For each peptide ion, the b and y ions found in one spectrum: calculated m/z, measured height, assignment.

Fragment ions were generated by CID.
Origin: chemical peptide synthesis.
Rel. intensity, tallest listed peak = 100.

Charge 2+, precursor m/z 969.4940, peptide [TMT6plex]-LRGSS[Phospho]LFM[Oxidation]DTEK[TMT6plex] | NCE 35
343.254	5	b1
376.276	46	y1
499.355	11	b2
505.318	9	y2
556.377	2	b3
564.794	2	y7++
606.366	100	y3
609.301	2	b8++
643.409	6	b4
648.293	1	y8++
717.339	2	b10++
720.320	1	y10++
721.393	13	y4
781.860	10	b11++
798.371	3	y11++
810.407	7	b5
868.428	11	y5
923.491	20	b6
1015.497	13	y6
1070.560	12	b7
1128.581	22	y7
1217.595	8	b8
1295.579	3	y8
1332.622	40	b9
1382.611	1	y9
1433.670	1	b10
1439.633	7	y10
1562.712	7	b11
1595.734	2	y11

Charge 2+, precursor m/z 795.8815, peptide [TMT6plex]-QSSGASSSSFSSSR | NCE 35
262.151	2	y2
349.183	5	y3
358.229	47	b1
436.215	8	y4
445.261	21	b2
501.728	1	y10++
532.293	19	b3
583.283	10	y5
589.314	20	b4
617.271	1	y13++
660.351	36	b5
670.315	9	y6
747.383	27	b6
757.348	21	y7
834.415	14	b7
844.380	17	y8
921.448	15	b8
931.412	34	y9
1002.449	15	y10
1008.480	21	b9
1059.470	39	y11
1146.502	44	y12
1155.548	28	b10
1233.534	100	y13
1242.580	19	b11
1329.612	8	b12
1416.644	20	b13

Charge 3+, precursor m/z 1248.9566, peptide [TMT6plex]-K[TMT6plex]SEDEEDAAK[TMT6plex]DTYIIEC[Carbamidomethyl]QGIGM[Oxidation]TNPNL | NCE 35
402.255	2	b3++
457.241	3	y4
459.768	10	b4++
558.288	2	y5
587.428	3	b1
588.811	4	b6++
646.325	33	b7++
681.843	2	b8++
705.324	1	y6
717.362	2	b9++
762.345	6	y7
803.503	3	b3
875.429	1	y8
895.991	12	b10++
918.530	16	b4
932.451	9	y9
953.504	56	b11++
1004.028	13	b12++
1047.572	7	b5
1060.509	6	y10
1085.560	31	b13++
1142.102	74	b14++
1156.577	4	y18++
1176.615	7	b6
1192.095	6	y19++
1198.644	88	b15++
1220.540	9	y11
1227.614	69	y20++
1263.165	31	b16++
1291.642	18	b7
1343.180	10	b17++
1349.582	8	y12
1362.679	6	b8
1407.210	22	b18++
1414.170	2	y23++
1433.716	5	b9
1435.720	17	b19++
1462.667	6	y13
1471.683	2	y24++
1492.262	100	b20++
1520.773	21	b21++
1575.750	3	y14
1579.721	2	y26++
1594.291	23	b22++
1644.815	16	b23++
1701.836	60	b24++
1738.814	2	y15
1750.362	1	b25++
1790.974	1	b10
1807.384	1	b26++
1839.862	4	y16
1906.001	4	b11
1954.889	1	y17

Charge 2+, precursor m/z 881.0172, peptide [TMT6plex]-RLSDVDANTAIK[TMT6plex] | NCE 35
376.276	24	y1
386.271	4	b1
458.258	3	b6++
489.360	9	y2
499.355	1	b2
560.397	6	y3
586.387	2	b3
601.322	2	b9++
636.841	4	b10++
661.445	6	y4
688.385	1	y11++
693.383	2	b11++
701.414	89	b4
775.488	6	y5
800.483	8	b5
846.525	100	y6
915.510	93	b6
961.552	8	y7
986.547	4	b7
1060.620	73	y8
1100.590	4	b8
1175.647	3	y9
1201.637	3	b9
1262.679	3	y10
1272.675	9	b10
1375.763	7	y11
1385.759	15	b11

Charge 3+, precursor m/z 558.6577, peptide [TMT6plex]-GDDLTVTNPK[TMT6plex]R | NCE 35
175.119	4	y1
287.192	2	b1
372.240	4	y4++
402.219	16	b2
422.764	5	y5++
472.298	12	y6++
517.246	59	b3
522.822	6	y7++
532.377	4	y2
579.364	100	y8++
629.430	6	y3
630.330	13	b4
636.877	35	y9++
694.391	6	y10++
731.377	18	b5
743.473	5	y4
750.427	33	b10++
830.446	8	b6
844.520	5	y5
931.493	5	b7
943.589	2	y6
1044.636	1	y7
1045.536	5	b8

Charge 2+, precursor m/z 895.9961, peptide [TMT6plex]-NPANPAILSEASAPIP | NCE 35
326.207	24	y3
344.213	5	b1
397.245	5	y4
512.303	10	b3
626.346	24	b4
684.356	5	y7
723.399	14	b5
771.388	5	y8
794.436	10	b6
907.520	29	b7
1020.604	19	b8
1165.646	10	y12
1307.716	10	b11
1394.748	10	b12
1447.779	5	y15
1465.785	100	b13

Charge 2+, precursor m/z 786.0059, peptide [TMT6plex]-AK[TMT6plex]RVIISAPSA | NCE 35
274.140	22	y3
301.207	4	b1
345.177	4	y4
432.209	2	y5
457.277	12	y9++
513.863	36	b5++
545.293	2	y6
570.405	37	b6++
613.921	94	b7++
635.906	82	y10++
649.440	100	b8++
658.377	7	y7
697.966	31	b9++
741.482	50	b10++
757.445	59	y8
814.566	3	b3
913.547	9	y9
1026.719	8	b5
1139.803	13	b6
1226.835	7	b7
1270.804	9	y10
1297.872	42	b8

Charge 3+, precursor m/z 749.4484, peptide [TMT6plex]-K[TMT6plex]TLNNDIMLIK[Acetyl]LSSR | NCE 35
294.218	1	b1++
344.742	3	b2++
349.183	2	y3
373.232	1	y6++
401.284	5	b3++
458.305	6	b4++
462.267	5	y4
515.326	10	b5++
572.840	100	b6++
587.428	3	b1
629.382	18	b7++
632.373	12	y5
666.371	3	y11++
688.476	2	b2
694.902	19	b8++
723.393	4	y12++
751.444	6	b9++
779.935	1	y13++
801.560	2	b3
807.986	6	b10++
830.459	2	y14++
858.541	14	y7
893.039	5	b11++
915.603	3	b4
949.581	3	b12++
989.581	20	y8
993.097	2	b13++
1029.646	1	b5
1036.613	7	b14++
1102.665	16	y9
1144.673	2	b6
1217.692	2	y10
1257.757	1	b7
1331.735	1	y11
1445.778	2	y12
1659.910	1	y14

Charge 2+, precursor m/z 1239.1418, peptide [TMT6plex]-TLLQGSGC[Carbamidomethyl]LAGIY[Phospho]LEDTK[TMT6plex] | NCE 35
376.276	5	y1
444.302	5	b2
477.323	27	y2
557.386	9	b3
592.350	7	y3
685.445	16	b4
716.370	1	y10++
721.393	4	y4
742.466	5	b5
796.386	1	y11++
829.498	9	b6
834.477	5	y5
868.412	3	y13++
886.520	4	b7
896.923	3	y14++
960.952	3	y15++
1017.494	4	y16++
1046.550	22	b8
1074.036	3	y17++
1077.507	18	y6
1159.634	33	b9
1190.591	100	y7
1230.671	6	b10
1247.612	15	y8
1287.693	7	b11
1318.649	15	y9
1400.777	17	b12
1431.733	11	y10
1591.764	1	y11
1643.807	5	b13
1648.786	8	y12
1735.818	4	y13
1756.891	2	b14
1792.839	9	y14
1885.933	6	b15
1920.898	3	y15

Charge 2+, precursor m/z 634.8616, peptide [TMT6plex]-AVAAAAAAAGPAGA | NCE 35
301.207	4	b1
315.166	10	y4
372.188	22	y5
400.276	5	b2
443.225	40	y6
471.313	7	b3
514.262	14	y7
542.350	6	b4
585.299	100	y8
613.387	84	b5
656.336	16	y9
684.424	9	b6
727.373	2	y10
755.461	13	b7
798.410	2	y11
826.498	24	b8
869.448	3	y12
897.536	25	b9
954.557	19	b10
968.516	2	y13